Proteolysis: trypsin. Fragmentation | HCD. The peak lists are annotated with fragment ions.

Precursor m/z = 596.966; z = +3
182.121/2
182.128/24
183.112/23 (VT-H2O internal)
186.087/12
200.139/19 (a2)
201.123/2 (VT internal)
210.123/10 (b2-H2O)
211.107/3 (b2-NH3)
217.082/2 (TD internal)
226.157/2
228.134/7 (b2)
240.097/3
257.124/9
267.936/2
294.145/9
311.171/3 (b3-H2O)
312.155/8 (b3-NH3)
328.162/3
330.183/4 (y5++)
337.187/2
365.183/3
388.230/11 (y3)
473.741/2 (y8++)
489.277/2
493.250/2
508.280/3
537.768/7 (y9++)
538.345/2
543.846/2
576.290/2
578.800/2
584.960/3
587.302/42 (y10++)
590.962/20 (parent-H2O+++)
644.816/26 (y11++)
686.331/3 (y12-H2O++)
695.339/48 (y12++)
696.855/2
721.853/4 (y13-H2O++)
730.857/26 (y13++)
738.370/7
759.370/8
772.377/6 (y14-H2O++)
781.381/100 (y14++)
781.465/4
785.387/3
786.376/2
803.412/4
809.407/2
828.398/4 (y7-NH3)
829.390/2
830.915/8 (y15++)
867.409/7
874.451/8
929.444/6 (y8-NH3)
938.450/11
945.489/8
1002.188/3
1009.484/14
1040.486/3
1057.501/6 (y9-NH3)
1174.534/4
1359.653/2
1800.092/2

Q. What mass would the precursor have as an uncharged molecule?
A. 1787.876 Da, from (m/z − 1.00728) × 3.

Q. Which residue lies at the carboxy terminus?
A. R = arginine.

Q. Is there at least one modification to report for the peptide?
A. No.

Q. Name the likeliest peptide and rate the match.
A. QVTATDVQTGERDNVR (confidence 99%)
Likely co-fragmented peptide: NAAAETETLM[Oxidation]K, charge 2, m/z 597.79; its peaks: 186.087 is b2, 257.124 is b3, 294.145 is y2, 328.162 is b4, 508.280 is y4, 738.370 is y6, 867.409 is y7, 938.450 is y8, 1009.484 is y9